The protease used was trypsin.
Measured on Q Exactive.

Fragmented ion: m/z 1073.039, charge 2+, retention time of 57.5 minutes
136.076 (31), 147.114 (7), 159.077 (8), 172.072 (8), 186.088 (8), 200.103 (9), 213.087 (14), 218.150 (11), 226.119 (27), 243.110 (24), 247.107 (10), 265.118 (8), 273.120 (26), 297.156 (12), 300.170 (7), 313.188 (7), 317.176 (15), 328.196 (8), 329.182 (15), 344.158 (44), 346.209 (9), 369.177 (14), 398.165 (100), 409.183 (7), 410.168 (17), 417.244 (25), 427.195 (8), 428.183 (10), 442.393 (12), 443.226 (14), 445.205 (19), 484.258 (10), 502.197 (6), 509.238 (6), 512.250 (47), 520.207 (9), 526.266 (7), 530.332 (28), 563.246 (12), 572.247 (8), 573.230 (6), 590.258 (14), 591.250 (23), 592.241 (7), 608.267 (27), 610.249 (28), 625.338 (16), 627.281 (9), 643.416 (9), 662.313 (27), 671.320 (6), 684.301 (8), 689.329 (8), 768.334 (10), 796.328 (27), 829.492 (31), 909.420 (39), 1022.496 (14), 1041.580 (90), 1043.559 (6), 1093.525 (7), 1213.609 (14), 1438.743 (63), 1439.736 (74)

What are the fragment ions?
y(1) +K: 147.11
y(2) +A: 218.15
y(3) +Q: 346.21
y(4) +A: 417.24
y(5) +I: 530.33
y(6) +I: 643.42
y(7) +W: 829.49
y(9) +PD: 1041.58
y(11) +GD: 1213.61
y(13) +PQ: 1438.74
b(2) +YT: 265.12
b(6): 608.27
y(3)-18: 328.20
y(3)-17: 329.18
b(2)-18: 247.11
b(5)-17: 520.21
b(6)-18: 590.26
b(6)-17: 591.25
b(7)-18: 689.33
int. GNA: 243.11
int. TGN: 273.12
int. IAQ: 313.19
int. TGNA: 344.16
int. PQGD: 398.17
int. PDWI: 512.25
int. PQGDPD: 610.25
int. PDWII: 625.34
imm. Y: 136.08
y(13) M+1: 1439.74

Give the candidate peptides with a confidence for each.
YTTGNAVPQGDPDWIIAQAK (confidence 99%)

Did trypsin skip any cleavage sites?
No site was missed.

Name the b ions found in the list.
b2 and b6.

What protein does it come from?
M3 family oligoendopeptidase (FUT82_00080, A0AAF1DB94, Treponema phagedenis), residues 285 to 304; the same sequence is also encoded elsewhere (other genes: 1).